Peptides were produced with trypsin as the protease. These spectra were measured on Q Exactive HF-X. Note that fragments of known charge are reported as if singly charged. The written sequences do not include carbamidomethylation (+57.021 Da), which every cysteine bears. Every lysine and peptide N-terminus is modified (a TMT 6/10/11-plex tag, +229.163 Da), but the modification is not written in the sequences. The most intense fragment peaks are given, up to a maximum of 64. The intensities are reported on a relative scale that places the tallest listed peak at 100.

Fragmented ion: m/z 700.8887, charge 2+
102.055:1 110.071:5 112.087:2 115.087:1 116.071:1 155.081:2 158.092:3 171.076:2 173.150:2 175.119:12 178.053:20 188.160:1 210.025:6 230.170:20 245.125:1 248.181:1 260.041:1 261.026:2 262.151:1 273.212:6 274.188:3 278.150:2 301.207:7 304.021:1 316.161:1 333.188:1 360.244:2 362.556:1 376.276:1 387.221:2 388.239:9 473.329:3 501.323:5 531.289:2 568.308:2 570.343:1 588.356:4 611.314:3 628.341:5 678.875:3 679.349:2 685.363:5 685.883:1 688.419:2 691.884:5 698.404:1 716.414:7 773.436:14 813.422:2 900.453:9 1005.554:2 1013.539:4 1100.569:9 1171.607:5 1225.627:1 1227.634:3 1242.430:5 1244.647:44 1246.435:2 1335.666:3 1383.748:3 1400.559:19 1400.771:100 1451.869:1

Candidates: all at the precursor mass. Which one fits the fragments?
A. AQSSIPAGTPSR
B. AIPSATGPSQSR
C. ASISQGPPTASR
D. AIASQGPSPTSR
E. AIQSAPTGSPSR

C (ASISQGPPTASR). Number of matched b and y ions: 6 for A, 5 for B, 16 for C, 4 for D and 4 for E.

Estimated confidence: 99%
Peak labels: 112.087 [imm(R-NH3)]; 158.092 [y1-NH3]; 175.119 [y1]; 230.170 [cleaved tag]; 245.125 [y2-NH3]; 262.151 [y2]; 273.212 [a1]; 301.207 [b1]; 316.161 [y3-NH3]; 333.188 [y3]; 360.244 [a2]; 388.239 [b2]; 473.329 [a3]; 501.323 [b3]; 531.289 [y5]; 570.343 [b4-H2O]; 588.356 [b4]; 611.314 [y6-NH3]; 628.341 [y6]; 685.363 [y7]; 688.419 [a5]; 691.884 [prec-H2O++]; 698.404 [b5-H2O]; 716.414 [b5]; 773.436 [b6]; 813.422 [y8]; 900.453 [y9]; 1013.539 [y10]; 1100.569 [y11]; 1400.771 [prec]